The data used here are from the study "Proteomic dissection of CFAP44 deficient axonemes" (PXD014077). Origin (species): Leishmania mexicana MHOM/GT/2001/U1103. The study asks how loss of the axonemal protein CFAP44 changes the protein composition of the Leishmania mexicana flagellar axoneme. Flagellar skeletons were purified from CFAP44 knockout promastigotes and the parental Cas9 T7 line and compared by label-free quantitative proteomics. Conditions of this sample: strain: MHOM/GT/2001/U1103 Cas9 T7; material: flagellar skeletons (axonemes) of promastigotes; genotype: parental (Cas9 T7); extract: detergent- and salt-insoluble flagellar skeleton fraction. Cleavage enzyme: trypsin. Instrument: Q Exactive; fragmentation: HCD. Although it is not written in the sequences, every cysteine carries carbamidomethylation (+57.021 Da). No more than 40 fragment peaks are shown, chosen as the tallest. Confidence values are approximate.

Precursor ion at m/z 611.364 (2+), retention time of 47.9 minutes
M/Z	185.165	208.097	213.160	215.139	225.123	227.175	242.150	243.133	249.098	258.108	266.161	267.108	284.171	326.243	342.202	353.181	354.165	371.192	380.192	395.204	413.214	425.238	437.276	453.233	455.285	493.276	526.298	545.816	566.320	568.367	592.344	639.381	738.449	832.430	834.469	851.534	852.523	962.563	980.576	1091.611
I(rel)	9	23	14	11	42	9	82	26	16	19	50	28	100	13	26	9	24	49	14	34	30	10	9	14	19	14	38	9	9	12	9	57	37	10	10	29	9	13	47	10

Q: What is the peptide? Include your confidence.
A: LQELVLLEHK (prob. 0.99)

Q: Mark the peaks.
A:
* 284.171 = y_2
* 413.214 = y_3
* 526.298 = y_4
* 639.381 = y_5
* 738.449 = y_6
* 851.534 = y_7
* 980.576 = y_8
* 242.150 = b_2
* 371.192 = b_3
* 266.161 = y_2-H2O
* 395.204 = y_3-H2O
* 962.563 = y_8-H2O
* 1091.611 = y_9-NH3
* 545.816 = y_9-H2O²⁺
* 225.123 = b_2-NH3
* 353.181 = b_3-H2O
* 354.165 = b_3-NH3
* 566.320 = b_5-NH3
* 185.165 = int LV-CO
* 213.160 = int LV
* 215.139 = int EL-CO
* 227.175 = int LL
* 243.133 = int EL
* 249.098 = int EH-H2O
* 258.108 = int QE
* 267.108 = int EH
* 326.243 = int LVL
* 342.202 = int ELV
* 380.192 = int LEH
* 455.285 = int ELVL
* 493.276 = int LLEH

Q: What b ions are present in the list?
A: b2 and b3.